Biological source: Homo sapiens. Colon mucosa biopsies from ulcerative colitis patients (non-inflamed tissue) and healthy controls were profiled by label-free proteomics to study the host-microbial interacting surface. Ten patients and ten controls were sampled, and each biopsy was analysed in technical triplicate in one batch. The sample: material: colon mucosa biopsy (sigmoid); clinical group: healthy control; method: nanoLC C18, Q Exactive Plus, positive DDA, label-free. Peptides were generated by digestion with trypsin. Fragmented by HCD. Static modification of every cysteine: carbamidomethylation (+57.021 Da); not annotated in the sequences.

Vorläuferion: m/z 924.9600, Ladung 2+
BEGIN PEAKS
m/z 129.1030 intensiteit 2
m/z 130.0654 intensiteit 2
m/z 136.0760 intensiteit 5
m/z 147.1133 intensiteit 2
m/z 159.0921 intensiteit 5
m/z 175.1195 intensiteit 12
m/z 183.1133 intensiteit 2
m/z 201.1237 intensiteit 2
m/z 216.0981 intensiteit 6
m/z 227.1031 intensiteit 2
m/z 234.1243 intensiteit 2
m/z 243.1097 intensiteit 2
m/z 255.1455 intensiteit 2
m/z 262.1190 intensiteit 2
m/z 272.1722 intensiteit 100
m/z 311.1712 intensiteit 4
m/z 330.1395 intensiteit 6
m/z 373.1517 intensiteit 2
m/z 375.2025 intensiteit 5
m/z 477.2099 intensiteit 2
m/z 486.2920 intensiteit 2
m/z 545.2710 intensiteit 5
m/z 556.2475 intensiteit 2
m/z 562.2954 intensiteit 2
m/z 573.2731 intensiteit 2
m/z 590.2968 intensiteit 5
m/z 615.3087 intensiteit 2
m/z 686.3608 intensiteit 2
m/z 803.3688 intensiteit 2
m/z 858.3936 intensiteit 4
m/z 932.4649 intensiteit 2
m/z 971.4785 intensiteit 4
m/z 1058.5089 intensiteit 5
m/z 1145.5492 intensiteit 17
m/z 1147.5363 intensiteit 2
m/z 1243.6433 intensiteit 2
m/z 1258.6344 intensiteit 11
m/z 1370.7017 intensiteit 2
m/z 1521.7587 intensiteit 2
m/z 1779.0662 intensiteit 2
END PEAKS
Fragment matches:
y1: 175.1195
b2-H2O: 183.1133
b2: 201.1237
SQ internal: 216.0981
NF-CO internal: 234.1243
QN internal: 243.1097
y2-NH3: 255.1455
NF internal: 262.1190
y2: 272.1722
b3-H2O: 311.1712
SQN internal: 330.1395
NFL internal: 375.2025
SQNF internal: 477.2099
a5: 562.2954
y10^2: 573.2731
b5: 590.2968
y5: 615.3087
b6-NH3: 686.3608
y7: 858.3936
y8: 971.4785
y9: 1058.5089
y10: 1145.5492
y11: 1258.6344
Candidates:
1. ISQNFLSSINEDIDPR at M+1 | 90%
Modified residues: none
Elemental formula: C79H126N22O29
Theoretical neutral mass: 1846.9061 Da
Bond coverage: 9 of 15
Precursor neutral mass: 1847.905 Da (M+1 peak)
Residues whose order the peaks leave open: I1-S2, Q3-F5, N10-E11, D12-D14